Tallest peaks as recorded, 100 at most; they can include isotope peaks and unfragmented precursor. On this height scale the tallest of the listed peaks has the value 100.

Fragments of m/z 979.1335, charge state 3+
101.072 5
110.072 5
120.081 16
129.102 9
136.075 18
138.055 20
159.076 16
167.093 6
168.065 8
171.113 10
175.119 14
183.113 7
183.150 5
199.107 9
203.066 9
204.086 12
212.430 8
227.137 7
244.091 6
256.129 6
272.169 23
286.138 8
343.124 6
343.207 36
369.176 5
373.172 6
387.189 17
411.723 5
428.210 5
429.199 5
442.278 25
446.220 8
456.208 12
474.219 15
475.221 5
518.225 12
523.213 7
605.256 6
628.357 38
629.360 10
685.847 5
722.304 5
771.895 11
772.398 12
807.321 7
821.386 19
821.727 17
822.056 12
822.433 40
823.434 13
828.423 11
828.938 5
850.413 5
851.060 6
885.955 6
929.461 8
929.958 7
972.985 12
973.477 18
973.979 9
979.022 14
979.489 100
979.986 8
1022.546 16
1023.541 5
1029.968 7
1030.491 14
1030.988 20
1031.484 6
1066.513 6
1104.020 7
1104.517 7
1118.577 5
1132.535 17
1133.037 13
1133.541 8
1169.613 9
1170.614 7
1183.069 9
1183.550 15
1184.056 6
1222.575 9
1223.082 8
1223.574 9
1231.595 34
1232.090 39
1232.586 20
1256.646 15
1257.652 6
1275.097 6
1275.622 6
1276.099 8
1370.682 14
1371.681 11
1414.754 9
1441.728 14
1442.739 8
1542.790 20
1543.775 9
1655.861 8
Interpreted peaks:
y1 +R	175.119
y2 +P	272.169
y3 +A	343.207
y4 +V	442.278
y5 +W	628.357
y6 +H(+57.02)	822.433
y6(2+)	411.723
y8 +TV	1022.546
y9 +F	1169.613
y10 +S	1256.646
y11 +N	1370.682
y11(2+)	685.847
y12 +A	1441.728
y13 +T	1542.790
y13(2+)	771.895
y14 +I	1655.861
y14(2+)	828.423
y15(2+) +D	885.955
y16(2+) +S	929.461
y17(2+) +S	972.985
y18(2+) +D	1030.491
y19(2+) +F	1104.020
y20(2+) +G	1132.535
y21(2+) +T	1183.069
y22(2+) +P	1231.595
y23(2+) +S	1275.097
b2 +TG	159.076
b4 +LD	387.189
b5 +S	474.219
y22-H2O(2+)	1222.575
b4-H2O	369.176
b5-H2O	456.208
a5	446.220
precursor-NH3(3+)	973.477
internal GL	171.113
internal PT	199.107
internal DS	203.066
internal PTG	256.129
internal GLD	286.138
internal GLDS	373.172
internal PTGFD	518.225
internal PTGFDS	605.256
imm H	110.072
imm F	120.081
b5+i	475.221
y5+i	629.360
y13(2+)+i	772.398
y6+i	823.434
y16(2+)+i	929.958
y8+i	1023.541
y18(2+)+i	1030.988
y18(2+)+2i	1031.484
y19(2+)+i	1104.517
y20(2+)+i	1133.037
y20(2+)+2i	1133.541
y9+i	1170.614
y22-H2O(2+)+i	1223.082
y22-H2O(2+)+2i	1223.574
y22(2+)+i	1232.090
y22(2+)+2i	1232.586
y10+i	1257.652
y11+i	1371.681
y12+i	1442.739
Suggested sequence: TGLDSPTGFDSSDITANSFTVH(+57.02)WVAPR (90%)
Modified residues: carbamidomethylation on H22; Monoisotopic mass: 2934.3784 Da; Error: +0.1 ppm; Intensity explained: 67%; Cleavages seen: 23 of 26; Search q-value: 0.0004; Protein match: Fibronectin (Fn1, P11276); Residues: 1446-1472; Residues whose order the peaks leave open: T1-G2, L3-D4, T20-V21

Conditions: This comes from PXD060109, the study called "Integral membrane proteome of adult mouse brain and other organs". This sample is of Mus musculus origin. Protease: trypsin.